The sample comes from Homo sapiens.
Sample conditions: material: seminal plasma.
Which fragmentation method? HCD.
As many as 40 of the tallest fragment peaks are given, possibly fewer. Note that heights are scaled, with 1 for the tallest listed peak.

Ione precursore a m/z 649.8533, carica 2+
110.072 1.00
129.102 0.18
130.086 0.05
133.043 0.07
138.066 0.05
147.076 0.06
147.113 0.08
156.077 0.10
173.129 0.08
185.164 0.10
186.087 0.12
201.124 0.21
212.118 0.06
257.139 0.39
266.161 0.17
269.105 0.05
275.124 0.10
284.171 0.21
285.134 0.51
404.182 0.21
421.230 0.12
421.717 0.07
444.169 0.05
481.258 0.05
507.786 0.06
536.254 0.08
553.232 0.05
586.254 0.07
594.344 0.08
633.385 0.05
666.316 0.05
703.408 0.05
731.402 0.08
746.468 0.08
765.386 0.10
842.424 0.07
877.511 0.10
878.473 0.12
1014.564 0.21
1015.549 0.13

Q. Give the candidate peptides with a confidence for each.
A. HFHMIVIHHK
Probability: 0.99

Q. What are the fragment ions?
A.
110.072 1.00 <imm(H)>
129.102 0.18 <y1-H2O>
130.086 0.05 <y1-NH3>
133.043 0.07 <?>
138.066 0.05 <?>
147.076 0.06 <?>
147.113 0.08 <y1>
156.077 0.10 <?>
173.129 0.08 <?>
185.164 0.10 <?>
186.087 0.12 <?>
201.124 0.21 <?>
212.118 0.06 <?>
257.139 0.39 <a2>
266.161 0.17 <y2-H2O>
269.105 0.05 <internal-HM>
275.124 0.10 <internal-HH>
284.171 0.21 <y2>
285.134 0.51 <b2>
404.182 0.21 <b3-H2O>
421.230 0.12 <y3>
421.717 0.07 <?>
444.169 0.05 <?>
481.258 0.05 <internal-HMIV>
507.786 0.06 <y8(2+)>
536.254 0.08 <?>
553.232 0.05 <b4>
586.254 0.07 <?>
594.344 0.08 <?>
633.385 0.05 <y5>
666.316 0.05 <b5>
703.408 0.05 <?>
731.402 0.08 <?>
746.468 0.08 <y6>
765.386 0.10 <b6>
842.424 0.07 <?>
877.511 0.10 <y7>
878.473 0.12 <b7>
1014.564 0.21 <y8>
1015.549 0.13 <?>

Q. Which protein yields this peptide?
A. Semenogelin-2 (SEMG2, Q02383), residues 122 to 131.

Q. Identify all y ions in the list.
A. y1, y2, y3, y5, y6, y7 and y8.

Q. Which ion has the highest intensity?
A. Assignment for m/z 110.072: imm(H), i.e. the immonium ion of histidine.

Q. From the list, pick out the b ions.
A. b2, b4, b5, b6 and b7.